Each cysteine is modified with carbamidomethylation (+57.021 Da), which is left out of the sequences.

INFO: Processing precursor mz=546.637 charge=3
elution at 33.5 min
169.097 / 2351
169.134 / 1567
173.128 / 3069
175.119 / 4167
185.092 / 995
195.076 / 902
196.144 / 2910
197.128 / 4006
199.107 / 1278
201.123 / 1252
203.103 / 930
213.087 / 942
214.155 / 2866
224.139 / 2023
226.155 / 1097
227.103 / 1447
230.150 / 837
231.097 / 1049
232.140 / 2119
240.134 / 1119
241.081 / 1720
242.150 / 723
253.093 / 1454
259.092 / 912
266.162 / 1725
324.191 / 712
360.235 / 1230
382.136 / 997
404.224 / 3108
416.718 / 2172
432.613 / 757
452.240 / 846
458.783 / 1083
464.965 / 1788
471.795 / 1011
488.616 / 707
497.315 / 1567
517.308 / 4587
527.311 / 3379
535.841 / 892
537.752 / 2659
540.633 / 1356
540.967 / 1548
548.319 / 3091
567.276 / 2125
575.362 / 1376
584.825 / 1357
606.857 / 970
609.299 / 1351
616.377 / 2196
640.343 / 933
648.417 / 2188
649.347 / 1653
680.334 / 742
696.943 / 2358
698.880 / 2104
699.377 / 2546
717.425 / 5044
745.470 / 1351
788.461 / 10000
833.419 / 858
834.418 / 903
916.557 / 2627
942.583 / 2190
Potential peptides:
- QLVEDHKATVIQTR (99%)
Mods: none
Chemical formula: C70H120N22O23
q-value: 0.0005
Order not fixed by the main ion series: Q1-L2, Q12-T13
Fragment matches: 173.13 (TV-CO internal), 175.12 (y(1)), 201.12 (TV internal), 214.16 (a(2)), 224.14 (b(2)-H2O), 242.15 (b(2)), 253.09 (DH internal), 266.16 (HK internal), 324.19 (b(3)-NH3), 382.14 (EDH internal), 404.22 (y(3)), 416.72 (b(7)-H2O²⁺), 452.24 (b(8)-H2O²⁺), 458.78 (y(8)²⁺), 517.31 (y(4)), 527.31 (y(9)²⁺), 540.63 (precursor-H2O³⁺), 540.97 (precursor-NH3³⁺), 567.28 (b(5)-H2O), 584.83 (y(10)²⁺), 616.38 (y(5)), 640.34 (y(11)-H2O²⁺), 649.35 (y(11)²⁺), 698.88 (y(12)²⁺), 699.38 (y(12)²⁺+i), 717.43 (y(6)), 788.46 (y(7)), 833.42 (b(7)-NH3), 834.42 (b(7)-NH3+i), 916.56 (y(8))

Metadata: The study covers Homo sapiens and Doryteuthis pealeii. Proteolysis was carried out with trypsin. The peptide ions were fragmented by HCD; the mass spectrometer was Orbitrap Exploris 480.